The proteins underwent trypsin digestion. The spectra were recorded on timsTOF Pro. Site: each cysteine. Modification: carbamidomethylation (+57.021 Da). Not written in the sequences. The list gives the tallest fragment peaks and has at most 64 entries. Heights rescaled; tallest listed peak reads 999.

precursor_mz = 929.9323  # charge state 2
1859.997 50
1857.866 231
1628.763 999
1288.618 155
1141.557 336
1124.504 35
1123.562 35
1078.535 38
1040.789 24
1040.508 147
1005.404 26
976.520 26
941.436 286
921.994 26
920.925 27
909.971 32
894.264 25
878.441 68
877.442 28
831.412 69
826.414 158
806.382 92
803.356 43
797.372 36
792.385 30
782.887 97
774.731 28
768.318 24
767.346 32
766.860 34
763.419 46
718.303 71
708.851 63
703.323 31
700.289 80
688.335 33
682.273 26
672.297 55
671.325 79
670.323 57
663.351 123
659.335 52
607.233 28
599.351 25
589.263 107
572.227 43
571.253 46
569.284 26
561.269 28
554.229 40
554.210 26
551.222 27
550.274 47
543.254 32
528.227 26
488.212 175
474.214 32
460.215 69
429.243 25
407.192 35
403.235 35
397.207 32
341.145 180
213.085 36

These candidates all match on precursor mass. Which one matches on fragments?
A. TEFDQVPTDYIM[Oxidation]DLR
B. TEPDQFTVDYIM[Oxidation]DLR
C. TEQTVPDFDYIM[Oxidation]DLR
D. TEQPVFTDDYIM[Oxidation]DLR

Option B. For the b and y ions, the match counts are 6 for A, 11 for B, 6 for C and 6 for D.

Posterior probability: 99%
What each peak is: 213.09 -> b2-H2O, 341.15 -> int PDQ, 403.24 -> y3, 488.21 -> int PDQF, 550.27 -> y4, 554.21 -> b5-NH3, 589.26 -> int PDQFT, 599.35 -> y5-CH4SO, 663.35 -> y5, 688.34 -> int PDQFTV, 700.29 -> b6-H2O, 708.85 -> y11++, 718.30 -> b6, 806.38 -> y13-NH3++, 826.41 -> y6, 877.44 -> y7-CH4SO, 920.93 -> precursor-H2O++, 941.44 -> y7, 1040.51 -> y8, 1123.56 -> y9-H2O, 1141.56 -> y9, 1288.62 -> y10, 1628.76 -> y13